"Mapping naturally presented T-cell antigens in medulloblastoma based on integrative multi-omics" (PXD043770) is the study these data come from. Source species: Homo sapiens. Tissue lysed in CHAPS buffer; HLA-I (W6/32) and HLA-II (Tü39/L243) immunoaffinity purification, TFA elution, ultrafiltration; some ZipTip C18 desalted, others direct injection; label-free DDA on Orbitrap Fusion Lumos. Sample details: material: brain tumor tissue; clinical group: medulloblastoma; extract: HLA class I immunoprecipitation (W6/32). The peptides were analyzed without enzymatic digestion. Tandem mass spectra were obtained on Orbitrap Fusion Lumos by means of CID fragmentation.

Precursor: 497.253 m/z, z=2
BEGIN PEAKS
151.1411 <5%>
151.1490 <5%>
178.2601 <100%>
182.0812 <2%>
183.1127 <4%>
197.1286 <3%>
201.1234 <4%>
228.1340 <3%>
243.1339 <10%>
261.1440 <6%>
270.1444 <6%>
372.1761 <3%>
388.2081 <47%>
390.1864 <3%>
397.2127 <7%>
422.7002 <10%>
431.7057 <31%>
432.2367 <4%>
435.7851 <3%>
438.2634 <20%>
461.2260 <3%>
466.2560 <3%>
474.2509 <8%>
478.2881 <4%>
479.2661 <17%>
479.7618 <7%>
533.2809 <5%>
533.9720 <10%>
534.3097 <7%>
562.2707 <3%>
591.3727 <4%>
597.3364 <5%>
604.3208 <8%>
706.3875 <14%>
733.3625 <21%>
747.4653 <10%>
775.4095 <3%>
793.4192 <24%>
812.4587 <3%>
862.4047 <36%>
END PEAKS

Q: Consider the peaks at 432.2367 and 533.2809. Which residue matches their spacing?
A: They sit 101.0442 apart, and that matches threonine (T) (residue mass 101.0477).

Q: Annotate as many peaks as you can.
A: 261.1440 is y2, 390.1864 is y3, 461.2260 is y4, 562.2707 is y5, 432.2367 is b4, 533.2809 is b5, 604.3208 is b6, 733.3625 is b7, 862.4047 is b8, 431.7057 is b8++, 243.1339 is y2-H2O, 372.1761 is y3-H2O, 422.7002 is b8-H2O++

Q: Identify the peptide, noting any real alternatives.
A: GRFATAEEI
Probability: 99%
Alternatives: -